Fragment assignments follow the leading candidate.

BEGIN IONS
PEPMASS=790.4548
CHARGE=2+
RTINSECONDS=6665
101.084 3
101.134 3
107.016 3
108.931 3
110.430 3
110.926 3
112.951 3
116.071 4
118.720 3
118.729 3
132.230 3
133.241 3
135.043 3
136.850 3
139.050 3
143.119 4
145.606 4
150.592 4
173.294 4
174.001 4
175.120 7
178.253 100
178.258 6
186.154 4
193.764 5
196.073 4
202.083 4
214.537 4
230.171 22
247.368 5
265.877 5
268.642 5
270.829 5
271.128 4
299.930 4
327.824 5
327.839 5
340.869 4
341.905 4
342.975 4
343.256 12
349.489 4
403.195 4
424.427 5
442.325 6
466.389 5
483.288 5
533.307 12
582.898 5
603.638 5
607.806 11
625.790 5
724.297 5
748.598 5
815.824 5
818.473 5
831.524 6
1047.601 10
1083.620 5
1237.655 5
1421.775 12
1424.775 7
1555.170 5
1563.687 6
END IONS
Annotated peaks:
y1 +R 175.120
y5 533.307
y11 1237.655
b1 +(+229.16)-L 343.256
b2 +V 442.325
b5 +M(+31.99)LL 831.524
b7 +TD 1047.601
whole tag 230.171
Best match: (+229.16)-LVM(+31.99)LLTDSASIR (40%)
Precursor neutral mass: 1578.895 Da

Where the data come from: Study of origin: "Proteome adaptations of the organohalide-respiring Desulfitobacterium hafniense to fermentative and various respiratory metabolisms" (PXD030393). The sample was sourced from Desulfitobacterium hafniense DCB-2. The sample: strain: DCB-2; material: cells; extract: OFF-Gel peptide fraction; fraction: 07. Digestion protease: trypsin. Instrument used: Orbitrap Fusion Lumos. Fragmentation used: HCD.